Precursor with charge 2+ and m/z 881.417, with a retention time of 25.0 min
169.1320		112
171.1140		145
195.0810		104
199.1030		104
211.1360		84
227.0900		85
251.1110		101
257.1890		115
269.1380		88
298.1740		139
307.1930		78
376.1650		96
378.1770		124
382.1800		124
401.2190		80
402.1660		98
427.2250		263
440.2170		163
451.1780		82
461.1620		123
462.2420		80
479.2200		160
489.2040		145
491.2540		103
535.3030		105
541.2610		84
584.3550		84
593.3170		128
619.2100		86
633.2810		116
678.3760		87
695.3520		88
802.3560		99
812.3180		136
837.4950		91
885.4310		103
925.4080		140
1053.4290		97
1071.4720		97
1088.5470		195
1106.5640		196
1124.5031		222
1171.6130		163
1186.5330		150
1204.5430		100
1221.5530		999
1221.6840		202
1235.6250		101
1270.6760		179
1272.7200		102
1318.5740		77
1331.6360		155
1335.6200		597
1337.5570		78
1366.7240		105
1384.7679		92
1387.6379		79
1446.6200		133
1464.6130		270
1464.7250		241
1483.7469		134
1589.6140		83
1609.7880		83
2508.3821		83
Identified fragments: 812.3180 [y6]; 925.4080 [y7]; 1053.4290 [y8]; 1124.5031 [y9]; 1221.5530 [y10]; 1335.6200 [y11]; 1464.6130 [y12]; 199.1030 [b2]; 298.1740 [b3]; 427.2250 [b4]; 541.2610 [b5]; 1106.5640 [b10]; 1235.6250 [b11]; 1366.7240 [b12]; 1204.5430 [y10-NH3]; 1318.5740 [y11-NH3]; 1446.6200 [y12-H2O]; 1088.5470 [b10-H2O]; 171.1140 [a2]; 440.2170 [PVEN internal]
First choice: TPVENPAQIREMFDD (secure)
Modifications: none
Chemical formula: C75H116N20O27S
Theoretical neutral mass: 1760.8039 Da
Intensity explained: 47%
Bonds covered: 11 of 14
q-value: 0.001
Protein match: Endoplasmic reticulum aminopeptidase 1 (ERAP1, Q9NZ08)
Neutral mass: 1760.819 Da

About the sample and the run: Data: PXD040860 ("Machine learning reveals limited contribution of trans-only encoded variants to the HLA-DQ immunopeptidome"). Species of origin: Homo sapiens. Conditions of this sample: run type: fraction series; strain: IHW09013; material: HLA-homozygous B lymphoblastoid cells; medium: RPMI with 15% fetal bovine serum and sodium pyruvate; extract: HLA-DQ-bound peptides (SPVL3 antibody affinity eluate); fraction: RP-HPLC fraction 22. The peptides were not produced by a protease digestion step. Mass spectrometer used: TripleTOF 5600.